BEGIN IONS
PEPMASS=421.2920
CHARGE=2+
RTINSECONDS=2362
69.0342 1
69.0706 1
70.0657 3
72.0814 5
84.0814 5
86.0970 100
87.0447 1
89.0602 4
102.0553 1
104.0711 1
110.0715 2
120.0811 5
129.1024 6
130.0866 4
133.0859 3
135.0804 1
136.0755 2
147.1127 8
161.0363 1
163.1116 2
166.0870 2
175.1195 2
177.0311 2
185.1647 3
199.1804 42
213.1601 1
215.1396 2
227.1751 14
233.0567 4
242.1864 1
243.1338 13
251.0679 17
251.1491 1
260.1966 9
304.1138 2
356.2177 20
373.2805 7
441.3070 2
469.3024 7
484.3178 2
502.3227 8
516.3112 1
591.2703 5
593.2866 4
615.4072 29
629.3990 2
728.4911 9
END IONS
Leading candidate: LLIELIK
Assignment confidence: 85%
Next best: another sequence or form (15%)
Modified residues: none; Precursor error: +1.2 ppm; Backbone bonds with an ion: 6 of 6
Identified fragments: imm. K-NH3 at 84.0814, imm. L/I at 86.0970, imm. E at 102.0553, y1-H2O at 129.1024, y1-NH3 at 130.0866, y1 at 147.1127, a2 at 199.1804, IE-CO internal at 215.1396, b2 at 227.1751, y2-H2O at 242.1864, IE internal at 243.1338, y2 at 260.1966, LIE internal at 356.2177, y3 at 373.2805, a4 at 441.3070, b4 at 469.3024, y4-H2O at 484.3178, y4 at 502.3227, y5 at 615.4072, y6 at 728.4911

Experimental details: The sample is from Pocillopora acuta. The sample: material: whole larvae (pool of 10); time: stage 4 settler. The protease used was trypsin. The measurements used Q Exactive HF as the mass spectrometer and HCD for fragmentation.